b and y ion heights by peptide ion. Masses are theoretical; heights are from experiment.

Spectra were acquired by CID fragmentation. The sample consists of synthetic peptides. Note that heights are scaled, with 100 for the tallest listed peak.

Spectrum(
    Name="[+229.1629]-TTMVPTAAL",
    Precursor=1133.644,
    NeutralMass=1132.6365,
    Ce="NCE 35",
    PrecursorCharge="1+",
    mass_to_charge=[331.218, 432.266, 472.277, 563.306, 571.345, 662.374, 702.385, 759.427, 860.475, 931.512, 1002.549],
    ab=[1.0, 11.0, 4.0, 37.0, 1.0, 100.0, 1.0, 2.0, 8.0, 29.0, 43.0],
    ann=["b1", "b2", "y5", "b3", "y6", "b4", "y7", "b5", "b6", "b7", "b8"]
)

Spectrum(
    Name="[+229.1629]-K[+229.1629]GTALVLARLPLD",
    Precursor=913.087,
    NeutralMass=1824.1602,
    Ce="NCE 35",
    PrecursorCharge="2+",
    mass_to_charge=[344.182, 457.266, 514.847, 571.389, 587.428, 591.366, 606.908, 613.367, 644.450, 684.404, 741.500, 745.497, 790.027, 797.488, 816.534, 846.569, 896.556, 929.618, 1009.640, 1028.687, 1080.678, 1141.771, 1181.725, 1212.808, 1238.747, 1368.909, 1481.993, 1579.046],
    ab=[4.7, 3.5, 24.4, 29.1, 23.3, 1.2, 26.7, 5.8, 7.0, 100.0, 31.4, 8.1, 22.1, 24.4, 15.1, 67.4, 12.8, 17.4, 8.1, 24.4, 10.5, 17.4, 5.8, 11.6, 41.9, 3.5, 3.5, 1.2],
    ann=["y3", "y4", "b6^2", "b7^2", "b1", "y11^2", "b8^2", "y5", "b2", "y6", "b10^2", "b3", "b11^2", "y7", "b4", "b12^2", "y8", "b5", "y9", "b6", "y10", "b7", "y11", "b8", "y12", "b9", "b10", "b11"]
)

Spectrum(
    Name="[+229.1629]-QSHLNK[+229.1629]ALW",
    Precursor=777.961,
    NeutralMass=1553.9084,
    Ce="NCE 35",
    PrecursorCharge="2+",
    mass_to_charge=[358.229, 405.227, 430.763, 445.261, 487.305, 555.835, 582.320, 583.856, 599.351, 619.375, 675.917, 695.404, 746.476, 809.447, 860.519, 973.603, 1110.662, 1166.705, 1197.694],
    ab=[12.0, 2.0, 2.0, 7.0, 2.0, 3.0, 12.0, 45.0, 3.0, 100.0, 96.0, 12.0, 59.0, 9.0, 17.0, 15.0, 9.0, 1.0, 18.0],
    ann=["b1", "b5^2", "y5^2", "b2", "y6^2", "y7^2", "b3", "b6^2", "y8^2", "b7^2", "b8^2", "b4", "y4", "b5", "y5", "y6", "y7", "b6", "y8"]
)

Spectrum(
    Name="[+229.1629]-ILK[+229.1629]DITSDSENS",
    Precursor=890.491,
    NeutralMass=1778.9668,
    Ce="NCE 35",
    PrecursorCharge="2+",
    mass_to_charge=[343.254, 456.338, 571.881, 615.397, 672.911, 716.427, 739.274, 780.948, 813.596, 837.969, 852.358, 928.623, 1041.707, 1142.755, 1229.787, 1324.643, 1344.814, 1437.727, 1560.889],
    ab=[4.0, 3.0, 9.0, 4.0, 100.0, 13.0, 1.0, 36.0, 5.0, 56.0, 4.0, 20.0, 6.0, 4.0, 1.0, 3.0, 3.0, 5.0, 1.0],
    ann=["b1", "b2", "b6^2", "b7^2", "b8^2", "b9^2", "y7", "b10^2", "b3", "b11^2", "y8", "b4", "b5", "b6", "b7", "y10", "b8", "y11", "b10"]
)

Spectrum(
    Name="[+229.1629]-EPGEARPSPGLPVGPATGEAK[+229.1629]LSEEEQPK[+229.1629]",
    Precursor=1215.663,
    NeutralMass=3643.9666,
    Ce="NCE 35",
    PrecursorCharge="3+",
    mass_to_charge=[359.213, 376.276, 473.328, 513.287, 527.280, 575.806, 601.387, 604.317, 642.330, 709.385, 713.367, 730.430, 758.920, 773.448, 787.430, 808.967, 835.957, 859.472, 869.468, 871.475, 873.488, 901.999, 921.999, 950.510, 952.522, 966.521, 988.041, 988.515, 1015.031, 1036.567, 1050.550, 1053.553, 1065.078, 1075.547, 1114.612, 1150.605, 1163.139, 1188.631, 1207.627, 1229.179, 1285.721, 1296.718, 1320.711, 1329.237, 1340.234, 1388.760, 1393.758, 1417.764, 1458.279, 1466.811, 1502.329, 1516.832, 1522.801, 1545.889, 1566.851, 1573.854, 1586.830, 1595.361, 1616.926, 1635.356, 1643.888, 1670.906, 1741.943, 1745.969, 1802.990, 1842.991, 1900.013, 1904.038, 1975.075],
    ab=[5.6, 5.6, 37.1, 3.7, 3.7, 1.9, 13.0, 3.7, 9.3, 5.6, 5.6, 14.8, 5.6, 11.1, 7.4, 24.1, 5.6, 16.7, 13.0, 7.4, 5.6, 9.3, 11.1, 5.6, 7.4, 3.7, 7.4, 7.4, 24.1, 16.7, 18.5, 9.3, 33.4, 27.8, 3.7, 11.1, 81.5, 44.5, 1.9, 18.5, 37.1, 22.2, 37.1, 3.7, 5.6, 27.8, 20.4, 1.9, 46.3, 13.0, 25.9, 18.5, 87.1, 11.1, 11.1, 9.3, 53.7, 3.7, 11.1, 7.4, 100.0, 11.1, 3.7, 57.4, 5.6, 1.9, 1.9, 3.7, 1.9],
    ann=["b1", "y1", "y2", "b3", "b8^2", "b9^2", "y3", "b10^2", "b4", "b12^2", "b5", "y4", "b13^2", "y9^2", "b14^2", "y10^2", "b15^2", "y5", "b6", "b16^2", "y11^2", "y12^2", "b17^2", "b18^2", "y13^2", "b7", "y14^2", "y6", "b19^2", "y15^2", "b20^2", "b8", "y16^2", "y7", "y17^2", "b9", "y18^2", "y8", "b10", "b21^2", "b22^2", "y21^2", "b11", "b23^2", "y22^2", "y23^2", "b24^2", "b12", "b25^2", "y24^2", "y25^2", "b13", "b26^2", "y9", "y26^2", "b14", "b27^2", "y27^2", "y10", "b28^2", "y28^2", "b15", "b16", "y11", "y12", "b17", "b18", "y13", "y14"]
)

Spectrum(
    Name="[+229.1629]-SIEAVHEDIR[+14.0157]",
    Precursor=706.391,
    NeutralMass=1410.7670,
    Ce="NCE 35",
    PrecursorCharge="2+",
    mass_to_charge=[302.219, 317.202, 417.246, 430.286, 433.750, 498.272, 546.288, 548.293, 555.785, 559.329, 612.327, 630.366, 683.347, 729.434, 782.416, 853.453, 866.493, 982.495, 995.536, 1095.579, 1110.563],
    ab=[100.0, 4.0, 5.0, 5.0, 3.0, 2.0, 2.0, 1.0, 27.0, 11.0, 3.0, 11.0, 11.0, 14.0, 1.0, 5.0, 5.0, 2.0, 4.0, 1.0, 44.0],
    ann=["y2", "b1", "y3", "b2", "b6^2", "b7^2", "y4", "y9^2", "b8^2", "b3", "b9^2", "b4", "y5", "b5", "y6", "y7", "b6", "y8", "b7", "y9", "b8"]
)

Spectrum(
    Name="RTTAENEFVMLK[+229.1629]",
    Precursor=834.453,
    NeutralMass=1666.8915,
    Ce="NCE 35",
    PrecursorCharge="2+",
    mass_to_charge=[359.204, 376.276, 430.241, 489.360, 555.315, 559.283, 590.277, 619.836, 620.400, 646.819, 655.355, 673.326, 705.879, 719.469, 756.402, 802.369, 866.537, 949.437, 1048.506, 1109.623, 1179.546, 1292.630, 1309.702, 1511.798],
    ab=[3.0, 100.0, 2.0, 7.0, 1.0, 4.0, 2.0, 29.0, 15.0, 36.0, 1.0, 3.0, 4.0, 26.0, 14.0, 31.0, 2.0, 16.0, 27.0, 1.0, 5.0, 61.0, 5.0, 22.0],
    ann=["b3", "y1", "b4", "y2", "y7^2", "b5", "b10^2", "y8^2", "y3", "b11^2", "y9^2", "b6", "y10^2", "y4", "y11^2", "b7", "y5", "b8", "b9", "y7", "b10", "b11", "y9", "y11"]
)

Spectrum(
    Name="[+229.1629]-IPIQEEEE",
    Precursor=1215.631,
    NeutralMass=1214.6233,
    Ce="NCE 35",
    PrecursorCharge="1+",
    mass_to_charge=[343.254, 440.307, 553.391, 663.247, 681.450, 776.331, 810.492, 873.384, 939.535, 1068.578],
    ab=[7.0, 3.0, 15.0, 6.0, 21.0, 2.0, 37.0, 100.0, 42.0, 60.0],
    ann=["b1", "b2", "b3", "y5", "b4", "y6", "b5", "y7", "b6", "b7"]
)

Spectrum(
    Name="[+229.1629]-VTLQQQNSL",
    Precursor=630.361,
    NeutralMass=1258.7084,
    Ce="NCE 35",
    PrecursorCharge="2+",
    mass_to_charge=[219.134, 329.239, 333.177, 430.286, 461.235, 543.370, 589.294, 671.429, 717.353, 799.488, 830.437, 927.546, 931.484, 1041.589],
    ab=[7.7, 38.5, 23.1, 23.1, 30.8, 76.9, 69.2, 100.0, 46.2, 61.5, 15.4, 76.9, 38.5, 30.8],
    ann=["y2", "b1", "y3", "b2", "y4", "b3", "y5", "b4", "y6", "b5", "y7", "b6", "y8", "b7"]
)

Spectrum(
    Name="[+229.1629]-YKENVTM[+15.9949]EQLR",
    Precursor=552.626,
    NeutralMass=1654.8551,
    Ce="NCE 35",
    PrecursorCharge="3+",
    mass_to_charge=[175.119, 261.168, 288.203, 325.689, 346.673, 382.711, 397.197, 416.262, 432.245, 446.731, 482.769, 503.753, 521.328, 545.304, 568.274, 620.808, 632.322, 650.371, 684.837, 692.340, 741.379, 764.414, 793.387, 863.482, 892.456, 964.530, 1006.499],
    ab=[6.0, 2.0, 10.0, 6.0, 4.0, 25.0, 38.0, 12.0, 68.0, 8.0, 22.0, 6.0, 36.0, 25.0, 4.0, 7.0, 2.0, 19.0, 12.0, 33.0, 22.0, 11.0, 100.0, 15.0, 9.0, 1.0, 2.0],
    ann=["y1", "b2^2", "y2", "b3^2", "y5^2", "b4^2", "y6^2", "y3", "b5^2", "y7^2", "b6^2", "y8^2", "b2", "y4", "y9^2", "b8^2", "y10^2", "b3", "b9^2", "y5", "b10^2", "b4", "y6", "b5", "y7", "b6", "y8"]
)

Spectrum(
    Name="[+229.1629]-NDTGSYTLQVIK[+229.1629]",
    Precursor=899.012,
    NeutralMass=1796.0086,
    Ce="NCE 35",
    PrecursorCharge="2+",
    mass_to_charge=[344.213, 376.276, 459.240, 489.360, 560.288, 588.428, 617.309, 704.341, 716.487, 829.571, 867.405, 930.619, 968.452, 1081.536, 1093.682, 1180.714, 1209.595, 1237.735, 1308.663, 1338.783, 1421.747, 1453.810],
    ab=[19.0, 96.0, 100.0, 61.0, 17.0, 45.0, 12.0, 21.0, 39.0, 35.0, 36.0, 41.0, 39.0, 31.0, 20.0, 11.0, 64.0, 30.0, 63.0, 83.0, 58.0, 12.0],
    ann=["b1", "y1", "b2", "y2", "b3", "y3", "b4", "b5", "y4", "y5", "b6", "y6", "b7", "b8", "y7", "y8", "b9", "y9", "b10", "y10", "b11", "y11"]
)

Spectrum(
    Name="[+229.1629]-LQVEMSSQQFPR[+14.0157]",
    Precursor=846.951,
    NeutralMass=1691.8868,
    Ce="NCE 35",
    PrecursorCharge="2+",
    mass_to_charge=[286.187, 343.254, 388.706, 432.222, 433.256, 471.313, 497.742, 561.314, 562.264, 570.381, 611.798, 675.827, 689.373, 699.424, 776.405, 830.464, 863.437, 917.496, 994.477, 1004.528, 1123.520, 1132.587, 1222.589, 1260.646, 1350.647, 1407.714, 1504.767],
    ab=[13.0, 42.0, 3.0, 1.0, 6.0, 65.0, 3.0, 18.0, 7.0, 30.0, 5.0, 3.0, 17.0, 100.0, 32.0, 72.0, 29.0, 32.0, 66.0, 19.0, 73.0, 26.0, 62.0, 47.0, 62.0, 55.0, 11.0],
    ann=["y2", "b1", "y6^2", "y7^2", "y3", "b2", "y8^2", "y4", "y9^2", "b3", "y10^2", "y11^2", "y5", "b4", "y6", "b5", "y7", "b6", "y8", "b7", "y9", "b8", "y10", "b9", "y11", "b10", "b11"]
)

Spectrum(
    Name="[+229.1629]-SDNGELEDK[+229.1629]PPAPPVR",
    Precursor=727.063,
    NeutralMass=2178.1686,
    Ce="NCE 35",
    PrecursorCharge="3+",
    mass_to_charge=[317.202, 367.221, 432.229, 468.293, 539.330, 546.272, 603.294, 636.383, 667.885, 732.336, 733.436, 772.404, 817.459, 845.420, 856.449, 874.481, 931.994, 974.463, 1003.036, 1089.490, 1090.693, 1446.748],
    ab=[2.0, 1.0, 14.0, 10.0, 2.0, 100.0, 10.0, 6.0, 4.0, 4.0, 18.0, 4.0, 4.0, 3.0, 27.0, 21.0, 2.0, 7.0, 16.0, 52.0, 28.0, 1.0],
    ann=["b1", "y7^2", "b2", "y4", "y5", "b3", "b4", "y6", "y10^2", "b5", "y7", "b10^2", "y13^2", "b6", "b12^2", "y14^2", "y15^2", "b7", "b15^2", "b8", "y8", "b9"]
)